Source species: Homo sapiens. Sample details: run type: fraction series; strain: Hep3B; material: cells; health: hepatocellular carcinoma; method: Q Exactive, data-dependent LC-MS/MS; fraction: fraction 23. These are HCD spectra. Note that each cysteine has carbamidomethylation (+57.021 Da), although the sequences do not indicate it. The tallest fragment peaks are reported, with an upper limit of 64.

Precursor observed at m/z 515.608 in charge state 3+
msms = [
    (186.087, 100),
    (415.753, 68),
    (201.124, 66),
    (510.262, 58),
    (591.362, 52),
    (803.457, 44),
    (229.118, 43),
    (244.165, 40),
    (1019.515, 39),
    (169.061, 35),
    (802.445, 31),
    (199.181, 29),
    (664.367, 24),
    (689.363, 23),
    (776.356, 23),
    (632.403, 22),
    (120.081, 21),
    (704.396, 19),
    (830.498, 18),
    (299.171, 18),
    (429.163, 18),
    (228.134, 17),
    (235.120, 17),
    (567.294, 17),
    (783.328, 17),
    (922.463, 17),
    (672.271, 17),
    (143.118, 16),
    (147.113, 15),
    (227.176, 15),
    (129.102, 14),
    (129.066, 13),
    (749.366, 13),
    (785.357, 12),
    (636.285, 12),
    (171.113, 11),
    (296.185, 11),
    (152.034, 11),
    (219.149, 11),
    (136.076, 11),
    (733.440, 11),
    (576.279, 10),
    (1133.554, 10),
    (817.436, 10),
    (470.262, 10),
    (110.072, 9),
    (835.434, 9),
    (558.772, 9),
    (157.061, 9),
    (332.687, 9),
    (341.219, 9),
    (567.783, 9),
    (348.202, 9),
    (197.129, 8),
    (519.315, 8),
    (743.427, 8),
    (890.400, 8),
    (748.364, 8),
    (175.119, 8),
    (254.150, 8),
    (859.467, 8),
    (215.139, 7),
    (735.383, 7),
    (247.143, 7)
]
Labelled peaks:
110.072: imm(H)
129.102: y_1-H2O
147.113: y_1
169.061: b_2-NH3
186.087: b_2
244.165: y_2
296.185: y_5^2
299.171: b_3
341.219: internal-IIN
348.202: internal-PHL
429.163: internal-PSED
510.262: y_9^2
558.772: y_10-NH3^2
591.362: y_5
689.363: y_6-NH3
835.434: y_7
922.463: y_8
1019.515: y_9
1133.554: y_10
Best candidate: GQIINPSEDPHLPK - 99%
Share of listed intensity explained: 39%
Bonds covered: 9 of 13
Species: Homo sapiens
Order not shown by the fragments: G1-Q2, E8-D9, P10-L12